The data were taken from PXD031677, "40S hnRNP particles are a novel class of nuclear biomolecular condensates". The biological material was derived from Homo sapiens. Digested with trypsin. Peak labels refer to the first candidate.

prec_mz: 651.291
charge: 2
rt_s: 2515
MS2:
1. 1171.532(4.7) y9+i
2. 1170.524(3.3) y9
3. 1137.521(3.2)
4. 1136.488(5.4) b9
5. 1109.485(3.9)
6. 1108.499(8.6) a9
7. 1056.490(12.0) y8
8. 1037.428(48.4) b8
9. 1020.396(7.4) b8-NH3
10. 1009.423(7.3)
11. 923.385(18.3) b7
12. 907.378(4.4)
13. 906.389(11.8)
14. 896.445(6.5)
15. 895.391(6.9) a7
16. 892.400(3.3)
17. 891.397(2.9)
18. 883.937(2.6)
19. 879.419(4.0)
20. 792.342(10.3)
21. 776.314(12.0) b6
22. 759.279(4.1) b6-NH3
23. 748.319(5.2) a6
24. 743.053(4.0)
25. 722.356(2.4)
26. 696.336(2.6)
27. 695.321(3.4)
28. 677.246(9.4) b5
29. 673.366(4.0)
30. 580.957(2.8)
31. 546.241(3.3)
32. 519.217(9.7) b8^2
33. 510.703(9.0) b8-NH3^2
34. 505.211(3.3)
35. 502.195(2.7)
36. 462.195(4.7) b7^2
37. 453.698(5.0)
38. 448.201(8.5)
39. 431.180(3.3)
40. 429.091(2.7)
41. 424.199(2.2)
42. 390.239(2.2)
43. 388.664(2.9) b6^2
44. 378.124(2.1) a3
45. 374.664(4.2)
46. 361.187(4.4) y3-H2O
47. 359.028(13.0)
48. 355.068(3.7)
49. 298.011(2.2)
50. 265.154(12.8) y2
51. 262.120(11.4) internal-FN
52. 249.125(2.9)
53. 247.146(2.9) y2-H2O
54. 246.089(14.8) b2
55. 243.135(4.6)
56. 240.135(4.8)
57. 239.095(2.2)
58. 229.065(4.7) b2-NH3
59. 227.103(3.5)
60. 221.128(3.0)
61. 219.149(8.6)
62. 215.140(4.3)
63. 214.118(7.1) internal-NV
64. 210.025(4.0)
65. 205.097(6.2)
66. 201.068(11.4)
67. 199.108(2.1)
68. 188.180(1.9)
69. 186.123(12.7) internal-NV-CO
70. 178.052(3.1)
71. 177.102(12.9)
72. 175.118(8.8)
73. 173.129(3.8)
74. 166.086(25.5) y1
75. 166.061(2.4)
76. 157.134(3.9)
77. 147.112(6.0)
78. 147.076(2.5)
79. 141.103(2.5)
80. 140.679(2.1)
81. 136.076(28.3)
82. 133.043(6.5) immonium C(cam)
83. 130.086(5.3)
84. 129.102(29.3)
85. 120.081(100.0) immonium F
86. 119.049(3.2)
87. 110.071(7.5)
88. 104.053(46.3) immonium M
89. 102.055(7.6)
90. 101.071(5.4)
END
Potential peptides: {"MNC(cam)DRVFNVF": "99%"}
Chemical formula: C56H84N16O16S2; Calculated monoisotopic mass: 1300.5693 Da; Intensity explained: 56%; Backbone bonds with an ion: 7 of 9; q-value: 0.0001; Precursor neutral mass: 1300.567 Da; Specificity: one end was not made by the enzyme; Order not shown by the fragments: C3-R5